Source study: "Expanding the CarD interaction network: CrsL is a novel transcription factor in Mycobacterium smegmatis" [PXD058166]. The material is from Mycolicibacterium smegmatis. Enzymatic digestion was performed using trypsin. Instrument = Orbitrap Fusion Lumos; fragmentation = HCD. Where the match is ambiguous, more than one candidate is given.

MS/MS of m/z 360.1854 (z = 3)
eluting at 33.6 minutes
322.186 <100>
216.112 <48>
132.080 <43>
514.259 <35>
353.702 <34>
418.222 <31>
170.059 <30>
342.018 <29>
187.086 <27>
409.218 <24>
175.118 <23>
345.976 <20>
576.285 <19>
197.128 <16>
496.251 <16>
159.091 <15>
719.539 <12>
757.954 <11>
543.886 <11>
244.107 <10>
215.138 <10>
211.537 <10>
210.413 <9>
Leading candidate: GWEIRDFR
Estimated confidence: near certain, 98%
Modifications: none
Formula: C49H71N15O13
Calculated mass: 1077.5356 Da
Share of listed intensity explained: 58%
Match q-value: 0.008
Observed mass: 1077.534 Da
Order not fixed by the main ion series: G1-W2, I4-D6
Matched peaks: 159.091 [imm. W]; 175.118 [y1]; 216.112 [a2]; 244.107 [b2]; 322.186 [y2]; 353.702 [y5++]; 409.218 [y6-H2O++]; 418.222 [y6++]; 514.259 [int EIRD]; 576.285 [y4-NH3]